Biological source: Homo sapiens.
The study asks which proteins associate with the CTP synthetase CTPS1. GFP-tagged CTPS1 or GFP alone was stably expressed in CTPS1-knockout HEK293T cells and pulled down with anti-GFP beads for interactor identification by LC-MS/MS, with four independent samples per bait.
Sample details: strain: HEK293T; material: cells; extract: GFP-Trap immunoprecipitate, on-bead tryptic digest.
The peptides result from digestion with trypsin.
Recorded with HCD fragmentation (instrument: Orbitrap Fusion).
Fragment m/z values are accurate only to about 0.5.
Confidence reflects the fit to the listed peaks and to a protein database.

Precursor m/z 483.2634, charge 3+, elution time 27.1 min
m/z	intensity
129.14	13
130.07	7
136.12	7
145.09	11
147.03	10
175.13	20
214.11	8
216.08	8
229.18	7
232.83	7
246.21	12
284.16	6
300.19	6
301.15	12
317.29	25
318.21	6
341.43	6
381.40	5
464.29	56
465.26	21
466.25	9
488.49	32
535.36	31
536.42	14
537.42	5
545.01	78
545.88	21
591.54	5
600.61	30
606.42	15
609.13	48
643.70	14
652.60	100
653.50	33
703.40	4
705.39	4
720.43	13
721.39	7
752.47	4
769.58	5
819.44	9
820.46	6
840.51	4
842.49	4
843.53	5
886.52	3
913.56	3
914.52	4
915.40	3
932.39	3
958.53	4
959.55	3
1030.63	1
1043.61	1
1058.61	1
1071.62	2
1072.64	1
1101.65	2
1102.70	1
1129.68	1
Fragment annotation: [(175.13, "y1+"), (246.21, "y2+"), (317.29, "y3+"), (464.29, "y4+"), (232.83, "y4++"), (535.36, "y5+"), (606.42, "y6+"), (720.43, "y7+"), (819.44, "y8+"), (488.49, "y9++"), (545.01, "y10++"), (609.13, "y11++"), (652.60, "y12++"), (145.09, "b2+"), (842.49, "b8+"), (913.56, "b9+"), (229.18, "y2-NH3+"), (300.19, "y3-NH3+"), (703.40, "y7-NH3+"), (958.53, "y9-NH3+"), (600.61, "y11-NH3++"), (214.11, "b3-H2O+"), (465.26, "y4+ isotope"), (536.42, "y5+ isotope"), (721.39, "y7+ isotope")]
Peptide: GSSQLRVNAAFAAR
Reliability: 0.99
Modifications: none; Molecular formula: C61H102N22O19; Calculated monoisotopic mass: 1446.7692 Da; Precursor error: -0.5 ppm; Cleavages seen: 12 of 13; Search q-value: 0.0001; Source protein: Protein KRI1 homolog (KRI1, Q8N9T8); Location: 6-19; Measured neutral mass: 1446.768 Da; Residues whose order the peaks leave open: G1-S2